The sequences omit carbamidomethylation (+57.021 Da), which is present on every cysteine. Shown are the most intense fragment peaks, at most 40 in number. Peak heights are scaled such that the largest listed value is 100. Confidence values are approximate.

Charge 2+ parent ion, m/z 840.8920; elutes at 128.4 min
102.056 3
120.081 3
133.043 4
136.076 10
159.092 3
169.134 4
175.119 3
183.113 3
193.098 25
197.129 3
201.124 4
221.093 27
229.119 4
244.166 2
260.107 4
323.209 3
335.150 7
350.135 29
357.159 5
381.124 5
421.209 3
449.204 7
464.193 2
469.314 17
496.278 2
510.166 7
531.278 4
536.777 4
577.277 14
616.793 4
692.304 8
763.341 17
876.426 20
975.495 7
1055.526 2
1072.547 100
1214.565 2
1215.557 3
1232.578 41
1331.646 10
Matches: {"GYQ(deam)VCPVLADIECR": 0.99}
Modified residues: deamidation on Q3
Molecular formula: C71H113N19O24S2
Monoisotopic mass: 1679.7647 Da
Mass error: +2.8 ppm
Matched intensity: 89%
Bond coverage: 12 of 13
Source protein: Mucin-5B (MUC5B, Q9HC84)
Species: Homo sapiens
Peak assignments: 102.056 [imm E], 133.043 [imm C(cam)], 136.076 [imm Y], 169.134 [int PV-CO], 175.119 [y1], 193.098 [a2], 197.129 [int PV], 201.124 [int Q(deam)V-CO], 221.093 [b2], 229.119 [int Q(deam)V], 260.107 [int VC], 335.150 [y2], 350.135 [b3], 357.159 [int VCP], 421.209 [a4], 449.204 [b4], 464.193 [y3], 496.278 [int PVLAD], 536.777 [y9++], 577.277 [y4], 616.793 [y10++], 692.304 [y5], 763.341 [y6], 876.426 [y7], 975.495 [y8], 1055.526 [y9-NH3], 1072.547 [y9], 1214.565 [y10-H2O], 1215.557 [y10-NH3], 1232.578 [y10], 1331.646 [y11]

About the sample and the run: The sample was sourced from Homo sapiens. The sample: material: stimulated saliva; extract: LysC and trypsin digest; method: nano-LC C18 reversed phase, Q Exactive HF, top12 DDA HCD. The proteins were cleaved with trypsin. The technique used to fragment the peptides was HCD.